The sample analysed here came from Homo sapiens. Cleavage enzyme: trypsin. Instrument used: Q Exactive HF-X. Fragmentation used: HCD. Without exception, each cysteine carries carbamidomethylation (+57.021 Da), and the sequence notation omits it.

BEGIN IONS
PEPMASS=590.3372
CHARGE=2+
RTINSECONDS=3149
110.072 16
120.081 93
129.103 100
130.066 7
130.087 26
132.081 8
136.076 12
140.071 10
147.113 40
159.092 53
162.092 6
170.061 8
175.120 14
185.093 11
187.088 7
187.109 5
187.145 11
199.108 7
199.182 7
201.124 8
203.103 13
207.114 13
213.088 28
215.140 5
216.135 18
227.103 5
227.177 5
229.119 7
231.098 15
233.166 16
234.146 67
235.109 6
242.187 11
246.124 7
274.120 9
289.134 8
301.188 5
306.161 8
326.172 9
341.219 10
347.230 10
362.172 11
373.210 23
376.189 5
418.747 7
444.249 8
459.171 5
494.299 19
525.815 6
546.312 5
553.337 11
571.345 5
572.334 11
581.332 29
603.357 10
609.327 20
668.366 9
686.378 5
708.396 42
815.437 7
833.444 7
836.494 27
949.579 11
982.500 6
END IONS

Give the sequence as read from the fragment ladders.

The precursor at m/z 590.3372, charge 2+, has a neutral mass of 1178.660 Da.

From a start of water plus a proton (19.018), the y ions read from the C-terminal end:
y1 147.113: +128.095 = K
y2 234.146: +87.033 = S
y3 347.230: +113.084 = L/I
y4 494.299: +147.069 = F
y5 609.327: +115.028 = D
y6 708.396: +99.069 = V
y7 836.494: +128.098 = K
y8 949.579: +113.085 = L/I
From the last y ion up to MH+: 230.09 = a gap consistent with E + T

Starting from a proton (1.007), the b series reads from the N-terminus:
b2 231.098: +230.091 = a gap consistent with E + T, or M + V
b 571.345: +340.247 = a stretch that the mass alone does not identify
b 686.378: +115.033 = D
b 833.444: +147.066 = F
From the last b ion up to MH+ less water: 328.21 = a stretch that the mass alone does not identify

That gives [gap 230.091]LKVDFLSK; these steps do not settle the rest. Each L may be isoleucine.

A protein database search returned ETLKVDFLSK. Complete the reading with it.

The gap of 230.091 is ET, calculated 230.090.
The whole peptide comes to 1178.655 Da, against 1178.660 measured.

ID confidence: secure, 99%
Assigned peaks: 120.081 F immonium | 129.103 y1-H2O | 130.087 y1-NH3 | 147.113 y1 | 187.145 int. TL-CO | 201.124 int. LS | 203.103 a2 | 213.088 b2-H2O | 215.140 int. TL | 216.135 y2-H2O | 231.098 b2 | 234.146 y2 | 242.187 int. LK | 326.172 b3-H2O | 347.230 y3 | 362.172 int. VDF | 376.189 int. DFL | 418.747 y7(2+) | 494.299 y4 | 525.815 y9(2+) | 553.337 b5-H2O | 571.345 b5 | 581.332 p-H2O(2+) | 609.327 y5 | 668.366 b6-H2O | 686.378 b6 | 708.396 y6 | 815.437 b7-H2O | 833.444 b7 | 836.494 y7 | 949.579 y8